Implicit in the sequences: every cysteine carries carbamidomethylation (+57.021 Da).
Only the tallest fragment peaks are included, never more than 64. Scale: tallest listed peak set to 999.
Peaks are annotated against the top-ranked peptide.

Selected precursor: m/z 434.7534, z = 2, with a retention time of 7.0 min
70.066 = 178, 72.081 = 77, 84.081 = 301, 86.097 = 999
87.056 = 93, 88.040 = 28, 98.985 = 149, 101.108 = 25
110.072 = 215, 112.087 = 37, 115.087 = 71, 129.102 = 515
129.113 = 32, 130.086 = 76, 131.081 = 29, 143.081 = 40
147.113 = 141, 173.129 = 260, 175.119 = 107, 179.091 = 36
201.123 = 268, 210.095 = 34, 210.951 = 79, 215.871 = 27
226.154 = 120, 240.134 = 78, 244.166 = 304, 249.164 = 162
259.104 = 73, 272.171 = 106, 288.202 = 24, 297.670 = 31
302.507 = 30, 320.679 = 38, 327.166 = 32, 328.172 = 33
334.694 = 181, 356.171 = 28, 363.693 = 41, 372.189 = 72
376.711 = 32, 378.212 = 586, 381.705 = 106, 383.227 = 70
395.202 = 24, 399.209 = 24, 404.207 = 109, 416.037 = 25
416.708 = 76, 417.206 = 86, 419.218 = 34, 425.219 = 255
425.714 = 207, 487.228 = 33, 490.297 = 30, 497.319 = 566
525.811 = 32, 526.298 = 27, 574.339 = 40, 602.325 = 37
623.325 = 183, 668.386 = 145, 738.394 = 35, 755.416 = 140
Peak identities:
imm(P) 70.066
imm(K-17) 84.081
imm(L/I) 86.097
imm(N) 87.056
imm(K) 101.108
imm(R-17) 112.087
imm(R) 129.113
a2 173.129
y1 175.119
b2 201.123
internal PK 226.154
b3-18 240.134
y4^2+ 249.164
internal SGN 259.104
y2 272.171
y5-17^2+ 297.670
y6^2+ 334.694
b4 372.189
y7^2+ 378.212
y4 497.319
y6 668.386
y7-17 738.394
y7 755.416
Interpretation: ISGNPKPR
Est. probability: 0.95
Mods: none; Elemental formula: C37H65N13O11; Monoisotopic mass: 867.4926 Da; Mass error: -0.5 ppm; Matched intensity: 57%; Measured neutral mass: 867.492 Da

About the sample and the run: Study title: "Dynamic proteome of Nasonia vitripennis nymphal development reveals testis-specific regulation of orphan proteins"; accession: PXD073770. Material from Nasonia vitripennis was analysed. Enzyme: trypsin. For these measurements the instrument was Q Exactive HF.